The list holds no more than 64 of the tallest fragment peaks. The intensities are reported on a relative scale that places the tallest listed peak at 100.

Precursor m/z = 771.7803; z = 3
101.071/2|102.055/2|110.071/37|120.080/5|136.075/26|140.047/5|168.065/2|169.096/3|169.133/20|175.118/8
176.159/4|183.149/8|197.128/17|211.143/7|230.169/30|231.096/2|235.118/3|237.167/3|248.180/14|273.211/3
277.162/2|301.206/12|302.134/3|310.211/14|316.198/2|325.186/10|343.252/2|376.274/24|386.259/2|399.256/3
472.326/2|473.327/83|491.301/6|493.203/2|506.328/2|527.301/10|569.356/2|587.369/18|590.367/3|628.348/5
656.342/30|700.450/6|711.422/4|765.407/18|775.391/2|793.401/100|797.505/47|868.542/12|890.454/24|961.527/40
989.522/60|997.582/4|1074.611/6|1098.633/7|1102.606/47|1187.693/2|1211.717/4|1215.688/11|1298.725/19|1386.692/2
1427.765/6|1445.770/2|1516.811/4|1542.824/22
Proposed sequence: [TMT6plex]-APEEHPVLLTEAPLNPK[TMT6plex] (prob. 99%)
Molecular formula: C100[13C]8H175N23[15N]2O30
Calculated monoisotopic mass: 2312.3146 Da
Mass error: +1.9 ppm
Intensity explained: 87%
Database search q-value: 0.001
Measured neutral mass: 2312.319 Da
Residues the ladder does not order: P2-E3
Peak labels:
b5 793.401
y2 473.327
b7 989.522
b8 1102.606
y5 797.505
a7 961.527
H immonium 110.071
b4 656.342
tag ion 230.169
y1 376.274
b6 890.454
int(PV-CO) 169.133
b10-H2O 1298.725
y3 587.369
a5 765.407
int(PV) 197.128
int(PVL) 310.211
b1 301.206
y6 868.542
b9 1215.688
b3 527.301
int(PLN) 325.186
int(PL-CO) 183.149
y8 1098.633
int(PL) 211.143
y4 700.450
a8 1074.611
b11-H2O 1427.765
a4 628.348
y9 1211.717
y7 997.582
b12 1516.811
int(HP) 235.118
a1 273.211
y2²⁺ 237.167
int(AP) 169.096
y5²⁺ 399.256
int(TEA) 302.134
int(PEEH) 493.203
b5-H2O 775.391
b11 1445.770
a9 1187.693
int(TE) 231.096
y3-H2O 569.356
E immonium 102.055

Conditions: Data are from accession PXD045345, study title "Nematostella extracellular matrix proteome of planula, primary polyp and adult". The sample material stems from Nematostella vectensis. Sample conditions: material: decellularized mesoglea (extracellular matrix). The peptides come from proteins digested with trypsin. Source instrument: Q Exactive.